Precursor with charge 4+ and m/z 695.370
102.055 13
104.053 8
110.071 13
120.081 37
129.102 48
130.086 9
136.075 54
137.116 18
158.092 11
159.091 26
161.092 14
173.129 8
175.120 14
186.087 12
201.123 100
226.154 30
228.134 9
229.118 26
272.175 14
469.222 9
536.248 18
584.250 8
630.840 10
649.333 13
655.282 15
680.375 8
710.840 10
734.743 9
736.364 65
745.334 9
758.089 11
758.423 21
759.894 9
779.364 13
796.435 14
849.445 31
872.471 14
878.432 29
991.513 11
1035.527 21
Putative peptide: DLYDAGVKRKGTDVPKWISIMTER
Confidence in the match: highly likely, 90%
Mods: none; Formula: C123H200N34O37S; Monoisotopic mass: 2777.4534 Da; Share of listed intensity explained: 65%; Bonds covered: 11 of 23; Residues whose order the peaks leave open: D1-L2, A5-D13, P15-K16, M21-E23
Assigned peaks: E immonium = 102.055, M immonium = 104.053, Y immonium = 136.075, y1-NH3 = 158.092, W immonium = 159.091, y1 = 175.120, a2 = 201.123, PK internal = 226.154, AGV internal = 228.134, b2 = 229.118, y4 = 536.248, y10²⁺ = 630.840, y5 = 649.333, y11²⁺ = 680.375, y6 = 736.364, y20³⁺ = 758.089, y20³⁺ M+1 = 758.423, b14²⁺ = 759.894, y21³⁺ = 796.435, y7 = 849.445, b16²⁺ = 872.471, y8 = 1035.527

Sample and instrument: Organism of origin: Homo sapiens. The sample: material: cell lysate; method: SILAC, Q Exactive; silac pair: MCF-10A vs MCF-7. Protease: trypsin. Frag. method: HCD.